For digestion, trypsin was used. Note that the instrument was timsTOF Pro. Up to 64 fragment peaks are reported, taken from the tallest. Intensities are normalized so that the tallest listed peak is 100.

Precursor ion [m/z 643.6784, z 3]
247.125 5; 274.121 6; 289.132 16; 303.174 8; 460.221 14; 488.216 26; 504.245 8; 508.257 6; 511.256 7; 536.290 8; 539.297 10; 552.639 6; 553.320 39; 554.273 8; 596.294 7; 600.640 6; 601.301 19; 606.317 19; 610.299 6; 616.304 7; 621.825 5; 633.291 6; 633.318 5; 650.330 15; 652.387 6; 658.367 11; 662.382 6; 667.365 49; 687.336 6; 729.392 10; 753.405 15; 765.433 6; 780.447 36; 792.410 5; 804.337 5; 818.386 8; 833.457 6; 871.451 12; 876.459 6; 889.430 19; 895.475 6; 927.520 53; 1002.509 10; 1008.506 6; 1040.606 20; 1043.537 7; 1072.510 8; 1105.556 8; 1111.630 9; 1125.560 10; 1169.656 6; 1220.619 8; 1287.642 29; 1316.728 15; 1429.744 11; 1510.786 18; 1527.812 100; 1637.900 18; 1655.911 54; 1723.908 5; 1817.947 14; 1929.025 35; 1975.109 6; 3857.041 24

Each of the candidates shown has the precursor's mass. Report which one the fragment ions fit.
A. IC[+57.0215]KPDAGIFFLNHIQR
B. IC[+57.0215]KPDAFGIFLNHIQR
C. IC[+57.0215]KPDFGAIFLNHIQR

Selected: C, IC[+57.0215]KPDFGAIFLNHIQR.

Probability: 99%
Fragment assignments: b2 (274.121) | int C[+57.0215]K (289.132) | y2 (303.174) | int PDFGA (488.216) | y4-NH3 (536.290) | y14+++ (552.639) | y4 (553.320) | b5-H2O (596.294) | int PDFGAI (601.301) | y5-NH3 (650.330) | y11++ (658.367) | y5 (667.365) | y6 (780.447) | b7 (818.386) | b8 (889.430) | y7 (927.520) | b9 (1002.509) | y8 (1040.606) | y9 (1111.630) | y13-NH3 (1510.786) | y13 (1527.812) | y14-H2O (1637.900) | y14 (1655.911) | precursor (1929.025)